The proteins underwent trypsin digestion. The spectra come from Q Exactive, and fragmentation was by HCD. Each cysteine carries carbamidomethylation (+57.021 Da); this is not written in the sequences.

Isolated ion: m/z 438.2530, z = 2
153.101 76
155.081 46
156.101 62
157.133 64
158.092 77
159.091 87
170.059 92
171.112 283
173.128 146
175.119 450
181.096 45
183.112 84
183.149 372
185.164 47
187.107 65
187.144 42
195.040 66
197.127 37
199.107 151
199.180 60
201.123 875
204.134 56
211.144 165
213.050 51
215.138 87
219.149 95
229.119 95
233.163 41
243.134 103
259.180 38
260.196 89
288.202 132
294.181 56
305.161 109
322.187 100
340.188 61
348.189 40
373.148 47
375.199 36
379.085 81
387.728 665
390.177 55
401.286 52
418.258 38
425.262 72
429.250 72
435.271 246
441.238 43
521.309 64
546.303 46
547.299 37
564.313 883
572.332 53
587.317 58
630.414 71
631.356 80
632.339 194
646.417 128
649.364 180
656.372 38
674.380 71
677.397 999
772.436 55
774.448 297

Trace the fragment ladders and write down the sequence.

Precursor (2+) at m/z 438.2530: neutral mass 874.491 Da.

Reading from the C-terminal end, the y series starts at water plus a proton (19.018):
y1 175.119: +156.101 = R
y2 322.187: +147.068 = F
y3 435.271: +113.084 = L/I
y4 564.313: +129.042 = E
y5 677.397: +113.084 = L/I
y6 774.448: +97.051 = P
Step from the last y ion to MH+: 101.05 = T

b series, N-terminal residue first, counted from a proton (1.007):
b2 199.107: +198.100 = a gap that may be P + T (this step gives no order)
b4 441.238: +242.131 = a gap that may be E + L/I, or K + N (this step gives no order)
Last b ion to whole peptide (MH+, less water): 416.25 = a stretch that the mass alone does not identify

The spectrum is assigned to TPLEIFR, calculated mass 874.491 Da. These steps cannot tell L from I.

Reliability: 99%
Assigned peaks:
ion	m/z
y5	677.397
y4	564.313
y6++	387.728
y1	175.119
int PL-CO	183.149
y6	774.448
a2	171.112
y3	435.271
int PL	211.144
b2	199.107
y2-NH3	305.161
int LE	243.134
y2	322.187
int LE-CO	215.138
y1-NH3	158.092
precursor-H2O++	429.250
int PLE	340.188
b3-H2O	294.181
y4-H2O	546.303
b2-H2O	181.096
b4	441.238